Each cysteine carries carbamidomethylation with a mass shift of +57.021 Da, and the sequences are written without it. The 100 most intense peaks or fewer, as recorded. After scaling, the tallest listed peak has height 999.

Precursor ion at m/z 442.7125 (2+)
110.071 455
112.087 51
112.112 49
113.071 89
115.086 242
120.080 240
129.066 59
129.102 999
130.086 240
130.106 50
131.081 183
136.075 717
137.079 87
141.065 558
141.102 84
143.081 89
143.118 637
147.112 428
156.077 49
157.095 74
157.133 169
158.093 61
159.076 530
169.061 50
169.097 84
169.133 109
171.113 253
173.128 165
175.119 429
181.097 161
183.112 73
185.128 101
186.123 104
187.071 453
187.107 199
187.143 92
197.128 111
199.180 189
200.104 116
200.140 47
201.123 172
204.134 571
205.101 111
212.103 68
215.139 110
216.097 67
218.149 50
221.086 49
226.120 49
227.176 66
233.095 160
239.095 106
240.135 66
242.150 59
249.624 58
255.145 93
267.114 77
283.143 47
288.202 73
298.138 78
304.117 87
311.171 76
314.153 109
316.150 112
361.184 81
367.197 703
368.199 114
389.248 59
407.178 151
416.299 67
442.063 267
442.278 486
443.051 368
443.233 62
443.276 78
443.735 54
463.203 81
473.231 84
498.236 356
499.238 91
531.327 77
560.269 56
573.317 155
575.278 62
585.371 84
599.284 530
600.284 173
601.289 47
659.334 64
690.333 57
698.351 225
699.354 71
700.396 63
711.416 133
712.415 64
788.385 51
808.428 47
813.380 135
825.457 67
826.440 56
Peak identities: 129.102 = y1-H2O, 130.086 = y1-NH3, 130.106 = y1-H2O isotope, 136.075 = Imm-Y, 137.079 = Imm-Y isotope, 147.112 = y1, 159.076 = a2, 169.061 = b2-H2O, 186.123 = y2-H2O, 187.071 = b2, 187.107 = y2-NH3, 204.134 = y2, 249.624 = y4 2+, 298.138 = DVT-H2O internal, 316.150 = DVT internal, 367.197 = y3, 368.199 = y3 isotope, 498.236 = y4, 499.238 = y4 isotope, 599.284 = y5, 600.284 = y5 isotope, 601.289 = y5 2nd isotope, 698.351 = y6, 699.354 = y6 isotope, 813.380 = y7
Candidates, best first:
  ADVTMYGK, 99%
PTMs: none
Formula: C38H61N9O13S
Calculated mass: 883.4110 Da
Share of listed intensity explained: 43%
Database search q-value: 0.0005
Measured neutral mass: 883.410 Da

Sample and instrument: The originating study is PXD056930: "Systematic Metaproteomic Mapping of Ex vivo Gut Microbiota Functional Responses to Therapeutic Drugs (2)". The study tests how 312 therapeutic compounds affect the metaproteomes of six ex vivo cultured human gut microbiota, looking at functional redundancy and antimicrobial resistance proteins. This deposit holds two label-free runs from the drug-screen plates. Experimental condition: organism: human gut metagenome; material: feces (ex vivo cultured gut microbiota). Proteolytic enzyme: trypsin. Measured on Orbitrap Exploris 480 (HCD).